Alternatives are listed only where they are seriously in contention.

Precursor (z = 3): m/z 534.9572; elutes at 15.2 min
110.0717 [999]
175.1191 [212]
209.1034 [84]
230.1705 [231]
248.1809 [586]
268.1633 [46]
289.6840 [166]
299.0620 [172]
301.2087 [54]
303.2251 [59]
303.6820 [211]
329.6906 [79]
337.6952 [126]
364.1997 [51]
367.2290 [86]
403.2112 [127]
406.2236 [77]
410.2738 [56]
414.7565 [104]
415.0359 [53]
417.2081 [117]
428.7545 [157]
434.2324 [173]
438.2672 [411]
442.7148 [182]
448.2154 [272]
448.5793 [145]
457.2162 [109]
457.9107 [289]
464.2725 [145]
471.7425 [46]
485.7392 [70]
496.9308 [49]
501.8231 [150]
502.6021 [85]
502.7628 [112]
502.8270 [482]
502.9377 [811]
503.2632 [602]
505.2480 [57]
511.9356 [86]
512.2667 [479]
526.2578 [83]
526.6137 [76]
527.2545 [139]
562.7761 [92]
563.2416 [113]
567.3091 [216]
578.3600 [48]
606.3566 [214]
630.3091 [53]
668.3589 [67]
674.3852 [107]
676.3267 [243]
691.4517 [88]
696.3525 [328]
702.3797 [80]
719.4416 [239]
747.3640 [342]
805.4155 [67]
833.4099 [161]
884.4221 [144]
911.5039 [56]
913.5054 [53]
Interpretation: [+229.1629]-AHPAIHAIDGSER
Assignment confidence: 99%
Mods: a TMT 6/10/11-plex tag on the N-terminus
Mass error: +1.3 ppm
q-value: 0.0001
Source protein: Laminin subunit alpha 3 (Lama3, A0A1B0GWM3)
Protein positions: 109-121
Protein's organism: Rattus norvegicus
Observed mass: 1601.850 Da
Assignments: 110.0717: imm H, 175.1191: y1, 230.1705: whole tag, 268.1633: b3²⁺, 301.2087: b1, 303.6820: b4²⁺, 410.2738: a2, 428.7545: b6²⁺, 438.2672: b2, 442.7148: y8²⁺, 448.2154: y4, 464.2725: b7²⁺, 526.2578: y10-NH3²⁺, 563.2416: y5, 578.3600: a4, 606.3566: b4, 676.3267: y6, 719.4416: b5, 747.3640: y7, 884.4221: y8

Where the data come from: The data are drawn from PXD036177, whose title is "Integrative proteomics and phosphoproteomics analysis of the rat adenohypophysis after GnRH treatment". Origin (species): Rattus norvegicus. Peptides were produced with trypsin as the protease. Instrument: Q Exactive HF (fragmentation by HCD).